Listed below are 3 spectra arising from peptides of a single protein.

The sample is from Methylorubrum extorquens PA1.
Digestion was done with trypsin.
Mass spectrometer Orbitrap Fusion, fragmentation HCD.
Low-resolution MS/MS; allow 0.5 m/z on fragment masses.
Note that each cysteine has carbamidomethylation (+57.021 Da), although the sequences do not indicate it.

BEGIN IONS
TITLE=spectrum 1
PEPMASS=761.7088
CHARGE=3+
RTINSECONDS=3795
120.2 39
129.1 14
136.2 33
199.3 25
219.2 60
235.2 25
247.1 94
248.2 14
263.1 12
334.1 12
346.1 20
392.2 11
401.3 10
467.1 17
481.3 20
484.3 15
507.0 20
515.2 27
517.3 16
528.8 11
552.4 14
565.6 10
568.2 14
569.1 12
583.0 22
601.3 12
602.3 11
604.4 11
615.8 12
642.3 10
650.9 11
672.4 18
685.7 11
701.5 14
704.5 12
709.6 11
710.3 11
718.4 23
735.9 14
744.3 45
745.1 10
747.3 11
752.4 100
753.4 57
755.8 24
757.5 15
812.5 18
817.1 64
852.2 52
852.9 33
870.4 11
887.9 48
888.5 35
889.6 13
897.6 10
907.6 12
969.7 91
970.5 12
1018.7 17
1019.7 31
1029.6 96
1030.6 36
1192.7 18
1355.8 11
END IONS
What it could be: {"VFVYAAGGYYYPGKDDTQLR": "high, 99%"}
Peak identities: y9 1029.6, b2 247.1, y17^2+ 969.7, y14^2+ 817.1, a2 219.2, y15^2+ 852.2, y16^2+ 887.9, immonium F 120.2, y9 13C 1030.6, immonium Y 136.2, y9^2+ 515.2, prec-18^3+ 755.8, b3 346.1, y10 1192.7, y4 517.3, y6 747.3, y11 1355.8

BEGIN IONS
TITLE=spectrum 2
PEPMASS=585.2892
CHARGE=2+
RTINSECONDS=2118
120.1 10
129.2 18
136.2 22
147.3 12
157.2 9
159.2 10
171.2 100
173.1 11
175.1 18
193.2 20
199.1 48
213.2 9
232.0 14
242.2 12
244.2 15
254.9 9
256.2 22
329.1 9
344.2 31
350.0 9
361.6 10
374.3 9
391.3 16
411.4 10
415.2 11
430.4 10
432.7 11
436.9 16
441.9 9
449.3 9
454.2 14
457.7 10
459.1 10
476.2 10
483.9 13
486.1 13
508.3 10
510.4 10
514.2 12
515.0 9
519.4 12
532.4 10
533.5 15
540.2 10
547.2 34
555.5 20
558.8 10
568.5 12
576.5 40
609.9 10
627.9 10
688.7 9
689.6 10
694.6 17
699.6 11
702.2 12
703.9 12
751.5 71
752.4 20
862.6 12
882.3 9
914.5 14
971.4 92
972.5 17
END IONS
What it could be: {"VVGYGFNSNGR": "high, 99%"}
Peak identities: a2 171.2, y9 971.4, y7 751.5, b2 199.1, prec-18^2+ 576.5, y5 547.2, b3 256.2, immonium Y 136.2, y7 13C 752.4, y1 175.1, y9 13C 972.5, a4 391.3, y2 232.0, y8 914.5, y4-18 415.2, immonium F 120.1, b5 476.2, y8^2+ 457.7, y1-18 157.2

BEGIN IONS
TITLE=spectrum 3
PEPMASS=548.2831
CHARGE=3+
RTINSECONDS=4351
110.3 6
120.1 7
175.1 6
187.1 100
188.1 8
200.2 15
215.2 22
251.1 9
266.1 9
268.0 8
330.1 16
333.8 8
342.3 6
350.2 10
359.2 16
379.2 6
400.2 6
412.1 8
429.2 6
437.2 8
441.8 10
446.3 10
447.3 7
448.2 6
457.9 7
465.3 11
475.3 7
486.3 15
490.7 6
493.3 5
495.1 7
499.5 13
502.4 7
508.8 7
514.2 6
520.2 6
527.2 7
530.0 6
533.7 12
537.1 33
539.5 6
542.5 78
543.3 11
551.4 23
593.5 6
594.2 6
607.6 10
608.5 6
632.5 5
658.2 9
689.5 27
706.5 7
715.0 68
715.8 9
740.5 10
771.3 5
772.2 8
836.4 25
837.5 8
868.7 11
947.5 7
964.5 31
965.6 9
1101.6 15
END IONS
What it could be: {"TLDVLHQFGWSPSR": "high, 99%"}
Peak identities: a2 187.1, y12^2+ 715.0, y8 964.5, y6 689.5, y7 836.4, y9^2+ 551.4, b2 215.2, b3 330.1, y3 359.2, y9 1101.6, y4 446.3, y8 13C 965.6, y7 13C 837.5, y8-17 947.5, immonium F 120.1, y3-17 342.3, y1 175.1

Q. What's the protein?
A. Mandelate racemase/muconate lactonizing enzyme family protein (KEC54_02230, A0AAX3WGL4).

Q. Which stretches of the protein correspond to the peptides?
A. VVGYGFNSNGR (45-55), VFVYAAGGYYYPGKDDTQLR (146-165), TLDVLHQFGWSPSR (303-316).

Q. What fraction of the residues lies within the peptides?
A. A total of 45 of 387 residues (12%).